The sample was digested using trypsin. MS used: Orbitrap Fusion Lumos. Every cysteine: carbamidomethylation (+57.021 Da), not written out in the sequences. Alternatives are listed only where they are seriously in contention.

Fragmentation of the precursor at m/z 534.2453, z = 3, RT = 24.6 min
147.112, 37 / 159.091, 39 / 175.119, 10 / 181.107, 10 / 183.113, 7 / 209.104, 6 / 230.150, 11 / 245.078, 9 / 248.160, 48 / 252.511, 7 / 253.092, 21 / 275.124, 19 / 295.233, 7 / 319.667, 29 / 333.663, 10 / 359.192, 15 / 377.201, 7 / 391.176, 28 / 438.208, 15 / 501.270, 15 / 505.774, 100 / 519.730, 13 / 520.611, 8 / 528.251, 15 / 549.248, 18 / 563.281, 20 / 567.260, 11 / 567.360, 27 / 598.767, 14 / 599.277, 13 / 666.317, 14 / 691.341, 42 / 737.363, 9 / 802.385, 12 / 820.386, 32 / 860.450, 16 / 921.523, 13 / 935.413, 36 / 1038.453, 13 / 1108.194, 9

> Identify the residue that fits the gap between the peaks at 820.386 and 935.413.
Gap of 115.027 observed, consistent with residue mass 115.027 for aspartate (D).

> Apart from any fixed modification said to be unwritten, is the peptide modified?
No reportable modification.

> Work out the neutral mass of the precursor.
The calculation (m/z − 1.00728) × 3 returns 1599.714 Da.

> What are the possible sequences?
HDGKEVDEGAWETK
ID confidence: 99%

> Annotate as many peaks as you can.
248.160: y2 | 691.341: y6 | 159.091: Imm-W | 147.112: y1 | 935.413: y8 | 820.386: y7 | 391.176: b7^2+ | 253.092: b2 | 563.281: y4 | 275.124: b5-H2O^2+ | 549.248: b5-H2O | 438.208: b4 | 359.192: y3-H2O | 528.251: precursor-H2O^3+ | 666.317: b6 | 1038.453: b10 | 519.730: b10^2+ | 802.385: y7-H2O | 567.260: b5 | 230.150: y2-H2O | 333.663: b6^2+ | 245.078: int DE | 377.201: y3